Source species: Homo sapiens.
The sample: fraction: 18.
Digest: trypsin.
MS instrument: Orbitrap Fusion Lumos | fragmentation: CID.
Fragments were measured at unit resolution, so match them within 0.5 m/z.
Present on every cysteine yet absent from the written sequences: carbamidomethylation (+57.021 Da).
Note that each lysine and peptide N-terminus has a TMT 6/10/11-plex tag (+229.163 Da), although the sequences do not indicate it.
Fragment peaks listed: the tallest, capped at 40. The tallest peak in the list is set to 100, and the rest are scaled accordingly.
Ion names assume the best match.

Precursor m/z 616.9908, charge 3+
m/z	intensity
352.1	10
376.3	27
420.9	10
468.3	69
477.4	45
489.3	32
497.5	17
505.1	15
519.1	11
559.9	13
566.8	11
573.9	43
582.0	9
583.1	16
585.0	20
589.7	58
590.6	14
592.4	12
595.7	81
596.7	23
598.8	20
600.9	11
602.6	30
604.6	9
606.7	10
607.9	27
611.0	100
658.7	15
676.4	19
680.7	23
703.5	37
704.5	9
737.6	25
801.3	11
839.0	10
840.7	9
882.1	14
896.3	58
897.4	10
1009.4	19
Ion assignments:
* 611.0 = precursor-H2O+++
* 468.3 = y6-H2O++
* 896.3 = b5
* 477.4 = y6++
* 573.9 = b7++
* 703.5 = y4
* 489.3 = y2
* 602.6 = y3
* 376.3 = y1
* 737.6 = b10++
* 680.7 = b9++
* 1009.4 = b6
* 505.1 = b2 or b6++
* 420.9 = y5++
* 897.4 = b5 isotope
* 704.5 = y4 isotope
First choice: CDM(+15.99)EDIHTLLK, confident
PTMs: oxidation on M3
Elemental formula: C73[13C]8H135N17[15N]2O25S2
Matched intensity: 55%
Bonds covered: 6 of 10
Source protein: TBC1 domain family member 4 (TBC1D4, O60343)
Species: Homo sapiens
Stretches of unproven order: C1-D5